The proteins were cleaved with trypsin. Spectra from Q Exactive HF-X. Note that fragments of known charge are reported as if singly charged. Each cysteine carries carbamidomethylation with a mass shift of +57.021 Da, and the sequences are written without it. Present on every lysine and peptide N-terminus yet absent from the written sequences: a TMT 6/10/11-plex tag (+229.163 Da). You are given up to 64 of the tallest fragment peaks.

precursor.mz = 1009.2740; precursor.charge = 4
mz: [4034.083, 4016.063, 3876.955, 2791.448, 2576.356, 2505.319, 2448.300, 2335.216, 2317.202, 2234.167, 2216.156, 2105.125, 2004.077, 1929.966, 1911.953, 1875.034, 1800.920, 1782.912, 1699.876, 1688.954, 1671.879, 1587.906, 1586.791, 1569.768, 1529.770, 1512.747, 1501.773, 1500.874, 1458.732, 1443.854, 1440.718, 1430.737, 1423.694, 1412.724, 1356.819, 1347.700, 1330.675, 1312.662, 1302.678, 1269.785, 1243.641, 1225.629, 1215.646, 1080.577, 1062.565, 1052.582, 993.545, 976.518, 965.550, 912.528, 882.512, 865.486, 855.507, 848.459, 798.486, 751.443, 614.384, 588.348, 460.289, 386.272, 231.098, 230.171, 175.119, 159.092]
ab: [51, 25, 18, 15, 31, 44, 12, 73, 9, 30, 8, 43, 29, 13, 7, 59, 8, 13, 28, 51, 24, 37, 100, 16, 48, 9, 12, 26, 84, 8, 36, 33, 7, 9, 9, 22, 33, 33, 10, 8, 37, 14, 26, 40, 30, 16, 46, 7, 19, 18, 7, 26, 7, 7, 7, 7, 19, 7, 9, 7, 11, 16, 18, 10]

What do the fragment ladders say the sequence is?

With m/z 1009.2740 and charge 4+, the precursor has a neutral mass of 4033.067 Da.

Take water plus a proton (19.018) as the start and read the y series from the C-terminus:
y1 175.119: +156.101 = R
y? 460.289: +285.170 = residues not identified by this step
y? 588.348: +128.059 = Q
y? 798.486: +210.138 = possibly L/I + P
y? 855.507: +57.021 = G
y? 912.528: +57.021 = G
y? 1269.785: +357.257 = K(+229.16)
y? 1356.819: +87.034 = S
y? 1443.854: +87.035 = S
y? 1500.874: +57.020 = G
y? 1587.906: +87.032 = S
y? 1688.954: +101.048 = T
y? 1875.034: +186.080 = W
y? 2004.077: +129.043 = E
y? 2105.125: +101.048 = T
y? 2234.167: +129.042 = E
y? 2335.216: +101.049 = T
y? 2448.300: +113.084 = L/I
y? 2505.319: +57.019 = G
y? 2576.356: +71.037 = A
y? 2791.448: +215.092 = possibly N + T, or Q + S
Beyond the last y ion, up to the whole peptide (MH+): 1242.63 = residues not identified by this step

b series from the N-terminal end, starting value H+ (1.007):
b1 386.272: +385.265 = R with the terminal +229.16
b3 614.384: +228.112 = possibly D + L/I, or E + V, or M + P
b4 751.443: +137.059 = H
b5 865.486: +114.043 = N
b6 993.545: +128.059 = Q
b7 1080.577: +87.032 = S
b8 1243.641: +163.064 = Y
b9 1330.675: +87.034 = S
b10 1458.732: +128.057 = Q
b11 1529.770: +71.038 = A
b12 1586.791: +57.021 = G
b13 1699.876: +113.085 = L/I
b14 1800.920: +101.044 = T
b15 1929.966: +129.046 = E

Result: R[228.112]HNQSYSQAGLTETEWTSGSSKGG[210.138]Q[285.170]R, incomplete where a mass is shown. L = Leu or Ile.

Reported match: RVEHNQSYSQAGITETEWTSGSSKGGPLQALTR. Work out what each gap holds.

228.112 = VE (calculated 228.111)
210.138 = PL (calculated 210.137)
285.170 = ALT (calculated 285.169)
Its calculated mass is 4033.066 Da, and the precursor gives 4033.067.

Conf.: confident, 99%
Fragment assignments:
175.119	y1
460.289	y4
588.348	y5
798.486	y7
855.507	y8
912.528	y9
1269.785	y10
1356.819	y11
1443.854	y12
1500.874	y13
1587.906	y14
1688.954	y15
1875.034	y16
2004.077	y17
2105.125	y18
2234.167	y19
2335.216	y20
2448.300	y21
2505.319	y22
2576.356	y23
2791.448	y25
386.272	b1
614.384	b3
751.443	b4
865.486	b5
993.545	b6
1080.577	b7
1243.641	b8
1330.675	b9
1458.732	b10
1529.770	b11
1586.791	b12
1699.876	b13
1800.920	b14
1929.966	b15
2216.156	y19-H2O
2317.202	y20-H2O
1215.646	y21-H2O²⁺
848.459	b5-NH3
976.518	b6-NH3
1062.565	b7-H2O
1225.629	b8-H2O
1312.662	b9-H2O
1440.718	b10-H2O
1512.747	b11-NH3
1569.768	b12-NH3
1782.912	b14-H2O
1911.953	b15-H2O
965.550	a6
1052.582	a7
1302.678	a9
1430.737	a10
1501.773	a11
1671.879	a13
4034.083	p
231.098	int TE
159.092	Imm-W
230.171	whole tag